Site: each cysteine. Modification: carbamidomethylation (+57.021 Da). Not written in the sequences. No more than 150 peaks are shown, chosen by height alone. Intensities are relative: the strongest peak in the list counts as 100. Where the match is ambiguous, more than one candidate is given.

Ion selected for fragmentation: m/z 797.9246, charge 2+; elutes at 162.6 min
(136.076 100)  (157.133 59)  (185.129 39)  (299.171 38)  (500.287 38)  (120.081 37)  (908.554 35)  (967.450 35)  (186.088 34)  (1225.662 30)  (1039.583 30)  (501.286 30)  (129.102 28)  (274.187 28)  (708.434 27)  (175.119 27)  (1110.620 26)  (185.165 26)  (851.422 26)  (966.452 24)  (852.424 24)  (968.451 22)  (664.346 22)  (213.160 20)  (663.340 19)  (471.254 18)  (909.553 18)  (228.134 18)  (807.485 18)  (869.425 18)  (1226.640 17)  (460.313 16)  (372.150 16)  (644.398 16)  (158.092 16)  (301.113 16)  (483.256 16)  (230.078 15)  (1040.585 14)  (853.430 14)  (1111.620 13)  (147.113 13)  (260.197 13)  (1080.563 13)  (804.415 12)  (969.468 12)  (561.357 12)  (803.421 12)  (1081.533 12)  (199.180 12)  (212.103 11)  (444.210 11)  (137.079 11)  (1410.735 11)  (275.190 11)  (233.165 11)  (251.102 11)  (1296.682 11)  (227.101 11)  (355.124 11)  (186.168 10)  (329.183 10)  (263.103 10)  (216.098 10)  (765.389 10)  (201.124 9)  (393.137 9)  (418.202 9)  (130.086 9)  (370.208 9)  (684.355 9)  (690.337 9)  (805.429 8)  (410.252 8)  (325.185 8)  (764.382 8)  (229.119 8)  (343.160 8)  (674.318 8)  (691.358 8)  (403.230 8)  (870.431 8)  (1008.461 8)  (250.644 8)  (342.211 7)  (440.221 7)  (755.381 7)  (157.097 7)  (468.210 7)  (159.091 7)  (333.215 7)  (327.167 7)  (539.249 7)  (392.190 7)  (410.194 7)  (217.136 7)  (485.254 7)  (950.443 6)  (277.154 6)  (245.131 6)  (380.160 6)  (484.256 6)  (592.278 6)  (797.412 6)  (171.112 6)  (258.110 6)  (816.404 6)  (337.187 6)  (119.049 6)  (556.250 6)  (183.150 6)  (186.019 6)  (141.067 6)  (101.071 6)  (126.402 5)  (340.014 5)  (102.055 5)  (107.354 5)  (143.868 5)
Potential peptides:
- ALNADAMTVFTSLLK: very strong
Modified residues: none
Molecular formula: C71H119N17O22S
Explained intensity: 34%
Precursor neutral mass: 1593.835 Da
Order not fixed by the main ion series: A1-L2, S12-L13
Labelled peaks: 120.08 -> immonium F, 129.10 -> y1-18, 130.09 -> y1-17, 147.11 -> y1, 157.13 -> a2, 185.13 -> b2, 258.11 -> internal ADA, 260.20 -> y2, 299.17 -> b3, 301.11 -> internal NAD, 342.21 -> a4, 370.21 -> b4, 372.15 -> internal NADA, 460.31 -> y4, 468.21 -> b5-17, 539.25 -> b6-17, 561.36 -> y5, 708.43 -> y6, 807.49 -> y7, 869.43 -> b9-18, 870.43 -> b9-18+i, 908.55 -> y8, 909.55 -> y8+i, 1039.58 -> y9, 1040.59 -> y9+i, 1110.62 -> y10, 1111.62 -> y10+i, 1225.66 -> y11, 1296.68 -> y12, 1410.74 -> y13

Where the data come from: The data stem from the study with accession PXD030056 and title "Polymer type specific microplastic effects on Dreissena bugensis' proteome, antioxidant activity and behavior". Sampled organism(s): Dreissena rostriformis bugensis. Digested with trypsin. Analysis was carried out on Q Exactive HF-X.